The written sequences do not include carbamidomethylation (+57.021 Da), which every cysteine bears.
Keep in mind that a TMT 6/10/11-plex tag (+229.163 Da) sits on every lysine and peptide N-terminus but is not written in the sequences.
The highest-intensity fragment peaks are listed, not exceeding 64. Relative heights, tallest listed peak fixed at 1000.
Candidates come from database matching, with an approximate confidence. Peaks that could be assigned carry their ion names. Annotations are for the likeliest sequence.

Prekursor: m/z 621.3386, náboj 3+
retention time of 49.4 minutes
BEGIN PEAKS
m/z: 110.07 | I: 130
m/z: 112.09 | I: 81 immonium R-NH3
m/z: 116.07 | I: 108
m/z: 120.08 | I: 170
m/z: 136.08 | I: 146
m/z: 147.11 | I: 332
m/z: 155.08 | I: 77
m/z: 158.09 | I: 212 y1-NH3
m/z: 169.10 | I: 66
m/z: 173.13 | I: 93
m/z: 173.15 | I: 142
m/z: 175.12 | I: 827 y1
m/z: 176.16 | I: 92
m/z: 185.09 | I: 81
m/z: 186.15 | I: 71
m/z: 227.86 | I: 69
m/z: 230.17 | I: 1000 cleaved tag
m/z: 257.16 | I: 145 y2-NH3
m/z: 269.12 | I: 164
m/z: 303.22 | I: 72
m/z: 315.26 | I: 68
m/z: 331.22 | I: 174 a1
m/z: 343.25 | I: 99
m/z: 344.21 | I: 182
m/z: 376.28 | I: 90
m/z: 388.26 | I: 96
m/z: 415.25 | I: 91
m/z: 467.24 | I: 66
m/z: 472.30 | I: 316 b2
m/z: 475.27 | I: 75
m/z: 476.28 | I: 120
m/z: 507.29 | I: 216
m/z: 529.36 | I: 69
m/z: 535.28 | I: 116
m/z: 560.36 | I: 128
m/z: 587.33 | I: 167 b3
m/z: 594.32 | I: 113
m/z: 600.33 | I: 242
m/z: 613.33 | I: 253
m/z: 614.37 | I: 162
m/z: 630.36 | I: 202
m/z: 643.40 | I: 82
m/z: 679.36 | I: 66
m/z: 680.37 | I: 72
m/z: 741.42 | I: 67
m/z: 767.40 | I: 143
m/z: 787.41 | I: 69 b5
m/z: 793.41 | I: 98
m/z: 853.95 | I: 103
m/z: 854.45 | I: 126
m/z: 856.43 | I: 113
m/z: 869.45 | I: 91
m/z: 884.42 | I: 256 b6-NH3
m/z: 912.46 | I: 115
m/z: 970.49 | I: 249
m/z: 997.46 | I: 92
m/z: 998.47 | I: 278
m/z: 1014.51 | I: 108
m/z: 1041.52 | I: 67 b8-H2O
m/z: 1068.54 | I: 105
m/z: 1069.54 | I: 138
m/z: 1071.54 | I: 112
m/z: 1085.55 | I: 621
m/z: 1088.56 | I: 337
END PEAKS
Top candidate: ELDEANASGDKVR, probability 90%
Theoretical neutral mass: 1860.9947 Da | From protein: Acetyl-CoA carboxylase, isoform A (Acc, A1Z784) | Location: 2281-2293 | Organism: Drosophila melanogaster | Neutral mass: 1860.994 Da | Residues whose order the peaks leave open: E1-L2, E4-A5, N6-V12

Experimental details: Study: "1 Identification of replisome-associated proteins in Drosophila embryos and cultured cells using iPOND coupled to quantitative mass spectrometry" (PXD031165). The biological source of the sample is Drosophila melanogaster. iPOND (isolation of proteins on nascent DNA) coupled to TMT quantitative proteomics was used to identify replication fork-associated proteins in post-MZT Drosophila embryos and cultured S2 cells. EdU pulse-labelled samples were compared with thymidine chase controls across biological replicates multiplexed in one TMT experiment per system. Digestion of the proteins employed trypsin. Fragmentation | HCD.